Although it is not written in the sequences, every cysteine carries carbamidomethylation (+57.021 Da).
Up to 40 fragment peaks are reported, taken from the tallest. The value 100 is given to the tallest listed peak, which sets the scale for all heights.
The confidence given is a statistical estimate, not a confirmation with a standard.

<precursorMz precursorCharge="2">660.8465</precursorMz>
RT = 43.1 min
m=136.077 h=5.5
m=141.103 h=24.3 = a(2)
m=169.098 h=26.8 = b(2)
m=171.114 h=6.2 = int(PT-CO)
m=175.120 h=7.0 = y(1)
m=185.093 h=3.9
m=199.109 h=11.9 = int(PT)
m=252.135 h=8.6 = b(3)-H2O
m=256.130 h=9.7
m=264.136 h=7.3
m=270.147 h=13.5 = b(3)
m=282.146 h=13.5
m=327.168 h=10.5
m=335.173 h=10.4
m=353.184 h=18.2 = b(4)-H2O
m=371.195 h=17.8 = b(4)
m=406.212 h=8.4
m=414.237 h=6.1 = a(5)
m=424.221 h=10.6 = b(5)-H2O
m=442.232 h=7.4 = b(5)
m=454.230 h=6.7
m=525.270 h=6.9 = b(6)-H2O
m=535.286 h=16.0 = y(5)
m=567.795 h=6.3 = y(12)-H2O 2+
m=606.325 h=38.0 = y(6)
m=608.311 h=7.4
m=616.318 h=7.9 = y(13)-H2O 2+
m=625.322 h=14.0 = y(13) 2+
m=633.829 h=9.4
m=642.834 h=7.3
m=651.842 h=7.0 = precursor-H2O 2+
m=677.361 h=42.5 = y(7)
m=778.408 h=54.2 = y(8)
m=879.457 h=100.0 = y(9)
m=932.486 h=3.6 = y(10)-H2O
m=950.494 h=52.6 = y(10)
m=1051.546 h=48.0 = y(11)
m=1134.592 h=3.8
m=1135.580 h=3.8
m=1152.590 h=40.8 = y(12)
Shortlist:
1. APTTATTAASTTAR (99%)
Modified residues: none | Formula: C53H93N17O22 | Theoretical neutral mass: 1319.6681 Da | Precursor error: +7.8 ppm | Intensity explained: 85% | Protein match: Mucin-like protein 1 (MUCL1, Q96DR8) | Location: 57-70 | Neutral mass: 1319.678 Da

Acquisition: Taxonomy: Homo sapiens. Fragmented using HCD.